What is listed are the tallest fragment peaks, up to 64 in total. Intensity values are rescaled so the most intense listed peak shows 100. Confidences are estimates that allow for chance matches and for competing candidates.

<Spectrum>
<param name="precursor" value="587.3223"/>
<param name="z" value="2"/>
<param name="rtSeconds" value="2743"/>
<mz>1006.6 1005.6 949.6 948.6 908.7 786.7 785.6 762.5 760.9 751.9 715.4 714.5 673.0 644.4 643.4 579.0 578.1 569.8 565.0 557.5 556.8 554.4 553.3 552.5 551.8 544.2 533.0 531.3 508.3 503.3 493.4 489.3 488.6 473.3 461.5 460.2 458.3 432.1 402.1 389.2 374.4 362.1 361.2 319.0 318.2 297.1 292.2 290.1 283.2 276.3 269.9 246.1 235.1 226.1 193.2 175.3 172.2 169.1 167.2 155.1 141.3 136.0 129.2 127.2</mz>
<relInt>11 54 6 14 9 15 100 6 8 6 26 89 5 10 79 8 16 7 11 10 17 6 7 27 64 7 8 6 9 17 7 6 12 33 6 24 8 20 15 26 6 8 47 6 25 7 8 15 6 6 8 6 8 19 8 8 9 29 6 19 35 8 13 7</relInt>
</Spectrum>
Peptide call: APGYAAGLAGVAR, probability 99%
Molecular formula: C52H84N16O15; Calculated monoisotopic mass: 1172.6302 Da; Precursor error: -0.1 ppm; Cleavages seen: 8 of 12; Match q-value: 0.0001; Neutral mass: 1172.630 Da
Identified fragments: 246.1 -> y2; 473.3 -> y5; 643.4 -> y7; 714.5 -> y8; 785.6 -> y9; 948.6 -> y10; 1005.6 -> y11; 551.8 -> y12++; 169.1 -> b2; 226.1 -> b3; 389.2 -> b4; 460.2 -> b5; 531.3 -> b6; 141.3 -> a2; 361.2 -> a4; 432.1 -> a5; 503.3 -> y11++ or a6; 136.0 -> imm(Y); 644.4 -> y7 iso1; 715.4 -> y8 iso1; 786.7 -> y9 iso1; 949.6 -> y10 iso1; 1006.6 -> y11 iso1

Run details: The sample originates from Methylorubrum extorquens PA1. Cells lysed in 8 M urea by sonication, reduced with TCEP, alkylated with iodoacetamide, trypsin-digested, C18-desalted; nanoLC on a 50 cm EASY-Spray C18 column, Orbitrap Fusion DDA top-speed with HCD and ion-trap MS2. Recorded for this sample: strain: PA1; material: bacterial cells; setting: in planta (Arabidopsis thaliana phyllosphere). Digestion was done with trypsin. Instrument used: Orbitrap Fusion. Fragmentation used: HCD. Expect fragment mass errors of up to 0.5 m/z.